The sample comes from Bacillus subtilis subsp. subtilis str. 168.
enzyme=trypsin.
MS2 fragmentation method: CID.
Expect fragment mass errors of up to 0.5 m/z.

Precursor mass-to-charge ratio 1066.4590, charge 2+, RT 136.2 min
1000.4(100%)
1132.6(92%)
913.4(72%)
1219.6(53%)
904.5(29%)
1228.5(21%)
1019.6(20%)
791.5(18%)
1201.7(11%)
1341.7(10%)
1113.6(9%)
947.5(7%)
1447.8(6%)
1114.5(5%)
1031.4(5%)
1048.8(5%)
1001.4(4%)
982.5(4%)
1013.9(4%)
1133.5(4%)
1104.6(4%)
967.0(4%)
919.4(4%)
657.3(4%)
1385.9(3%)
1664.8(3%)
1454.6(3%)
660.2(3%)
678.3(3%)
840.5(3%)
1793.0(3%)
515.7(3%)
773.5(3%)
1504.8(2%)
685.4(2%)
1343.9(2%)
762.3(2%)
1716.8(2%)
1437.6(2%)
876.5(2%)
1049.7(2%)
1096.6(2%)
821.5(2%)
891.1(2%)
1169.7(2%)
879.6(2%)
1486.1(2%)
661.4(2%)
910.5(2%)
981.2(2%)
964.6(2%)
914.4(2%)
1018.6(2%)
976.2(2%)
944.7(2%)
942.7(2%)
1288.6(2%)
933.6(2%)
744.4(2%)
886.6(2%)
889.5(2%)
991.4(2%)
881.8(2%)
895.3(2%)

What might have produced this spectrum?
YDHFDIIDISPMGC(+57.02)QTGY
Confidence: 99%

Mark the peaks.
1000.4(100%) y9
1132.6(92%) b9
913.4(72%) y8
1219.6(53%) b10
904.5(29%) b7
1228.5(21%) y11
1019.6(20%) b8
791.5(18%) b6
1201.7(11%) b10-H2O
1341.7(10%) y12
1113.6(9%) y10
947.5(7%) ?
1447.8(6%) b12
1114.5(5%) ?
1031.4(5%) ?
1048.8(5%) ?
1001.4(4%) ?
982.5(4%) y9-H2O
1013.9(4%) ?
1133.5(4%) b9 isotope
1104.6(4%) a9
967.0(4%) ?
919.4(4%) ?
657.3(4%) ?
1385.9(3%) ?
1664.8(3%) b14
1454.6(3%) y13
660.2(3%) b5-H2O
678.3(3%) b5
840.5(3%) ?
1793.0(3%) b15
515.7(3%) ?
773.5(3%) b6-H2O
1504.8(2%) b13
685.4(2%) y6
1343.9(2%) ?
762.3(2%) ?
1716.8(2%) y15
1437.6(2%) y13-NH3
876.5(2%) a7
1049.7(2%) ?
1096.6(2%) y10-NH3
821.5(2%) ?
891.1(2%) ?
1169.7(2%) ?
879.6(2%) ?
1486.1(2%) ?
661.4(2%) ?
910.5(2%) ?
981.2(2%) ?
964.6(2%) ?
914.4(2%) y8 isotope
1018.6(2%) ?
976.2(2%) ?
944.7(2%) ?
942.7(2%) ?
1288.6(2%) ?
933.6(2%) ?
744.4(2%) ?
886.6(2%) ?
889.5(2%) ?
991.4(2%) ?
881.8(2%) ?
895.3(2%) ?